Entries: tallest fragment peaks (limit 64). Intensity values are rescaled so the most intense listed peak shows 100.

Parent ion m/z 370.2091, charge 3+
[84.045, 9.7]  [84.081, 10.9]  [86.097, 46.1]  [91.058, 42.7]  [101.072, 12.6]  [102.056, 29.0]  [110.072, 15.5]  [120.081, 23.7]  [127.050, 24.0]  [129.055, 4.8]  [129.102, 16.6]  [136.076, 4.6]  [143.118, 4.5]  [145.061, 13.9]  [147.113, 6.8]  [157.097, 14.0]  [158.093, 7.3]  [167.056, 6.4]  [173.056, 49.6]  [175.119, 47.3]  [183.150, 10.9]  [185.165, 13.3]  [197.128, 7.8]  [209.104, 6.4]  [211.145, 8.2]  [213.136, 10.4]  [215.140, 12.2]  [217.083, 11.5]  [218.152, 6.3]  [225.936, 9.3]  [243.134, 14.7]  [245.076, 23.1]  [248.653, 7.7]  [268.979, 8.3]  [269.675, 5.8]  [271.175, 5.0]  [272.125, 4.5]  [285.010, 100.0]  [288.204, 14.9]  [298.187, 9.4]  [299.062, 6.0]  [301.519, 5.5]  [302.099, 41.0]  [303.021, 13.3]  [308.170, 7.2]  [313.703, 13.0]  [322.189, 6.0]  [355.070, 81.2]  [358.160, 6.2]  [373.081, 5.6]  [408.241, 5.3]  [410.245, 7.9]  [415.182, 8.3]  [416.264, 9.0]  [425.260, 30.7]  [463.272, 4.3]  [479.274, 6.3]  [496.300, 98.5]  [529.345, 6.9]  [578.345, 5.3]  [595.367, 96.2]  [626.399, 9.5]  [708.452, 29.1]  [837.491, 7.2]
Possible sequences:
1. VGDELVAHLR - 0.99
Formula: C48H81N15O15; Calculated mass: 1107.6037 Da; Error: +1.6 ppm; Share of listed intensity explained: 60%; Cleavages seen: 8 of 9; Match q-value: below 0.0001; Protein match: Alanine racemase (OGH68_18520, A0ABY6IC14); Position in protein: 322-331; Protein's organism: Streptomyces peucetius; Residues whose order the peaks leave open: V1-G2
Peak identities: y1 (175.12), y2 (288.20), y3 (425.26), y3++ (213.14), y4 (496.30), y4++ (248.65), y5 (595.37), y5++ (298.19), y6 (708.45), y7 (837.49), b2 (157.10), b3 (272.13), y1-NH3 (158.09), y2-NH3 (271.18), y4-NH3 (479.27), y5-NH3 (578.35), y7-H2O++ (410.25), a2 (129.10), internal GD-CO (145.06), internal GD (173.06), internal AH (209.10), internal EL-CO (215.14), internal DE-CO (217.08), internal EL (243.13), internal DE (245.08), internal GDE (302.10), internal VAH (308.17), internal AHL (322.19), internal DEL (358.16), internal GDEL (415.18), Imm-E-H2O (84.05), Imm-L/I (86.10), Imm-E (102.06), Imm-H (110.07)

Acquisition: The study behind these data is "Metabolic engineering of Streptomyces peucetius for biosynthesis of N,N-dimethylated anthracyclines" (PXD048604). The analysed material came from Streptomyces peucetius subsp. caesius. Protein digestion was performed with trypsin. The spectra come from Q Exactive HF, and fragmentation was by HCD.